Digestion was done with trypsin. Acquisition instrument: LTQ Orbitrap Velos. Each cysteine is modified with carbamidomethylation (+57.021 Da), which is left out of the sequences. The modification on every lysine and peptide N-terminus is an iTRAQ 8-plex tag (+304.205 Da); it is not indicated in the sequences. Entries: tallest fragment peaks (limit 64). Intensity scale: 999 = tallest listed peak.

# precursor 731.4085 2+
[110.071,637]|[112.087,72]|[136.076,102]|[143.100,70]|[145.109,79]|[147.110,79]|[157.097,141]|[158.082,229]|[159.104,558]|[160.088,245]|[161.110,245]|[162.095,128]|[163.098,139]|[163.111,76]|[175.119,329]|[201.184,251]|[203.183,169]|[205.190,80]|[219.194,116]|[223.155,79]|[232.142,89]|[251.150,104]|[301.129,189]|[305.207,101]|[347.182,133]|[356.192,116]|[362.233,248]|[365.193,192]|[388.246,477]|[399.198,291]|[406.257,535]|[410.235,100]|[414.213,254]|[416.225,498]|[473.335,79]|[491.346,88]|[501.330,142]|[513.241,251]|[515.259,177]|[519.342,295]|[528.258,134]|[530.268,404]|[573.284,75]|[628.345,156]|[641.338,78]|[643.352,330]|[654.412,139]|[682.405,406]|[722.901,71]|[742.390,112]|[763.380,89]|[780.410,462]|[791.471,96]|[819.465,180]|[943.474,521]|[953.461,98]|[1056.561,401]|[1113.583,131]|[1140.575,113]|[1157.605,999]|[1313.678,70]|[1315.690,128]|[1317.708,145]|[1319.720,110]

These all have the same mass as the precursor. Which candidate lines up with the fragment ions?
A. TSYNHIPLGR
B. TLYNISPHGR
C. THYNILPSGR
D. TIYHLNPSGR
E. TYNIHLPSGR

Option: D; peptide: TIYHLNPSGR. b and y ions with a match: 4 for A, 8 for B, 5 for C, 12 for D and 5 for E.

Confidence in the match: secure
Peak annotations:
mz,ion
110.071,imm(H)
112.087,imm(R-NH3)
136.076,imm(Y)
175.119,y1
223.155,int HL-CO
232.142,y2
251.150,int HL
301.129,int YH
365.193,int HLN
399.198,y4-NH3
406.257,b1
414.213,int IYH
416.225,y4
491.346,a2
501.330,b2-H2O
513.241,y5-NH3
519.342,b2
528.258,int YHLN
530.268,y5
643.352,y6
654.412,a3
682.405,b3
722.901,p-NH3++
763.380,y7-NH3
780.410,y7
791.471,a4
819.465,b4
943.474,y8
1056.561,y9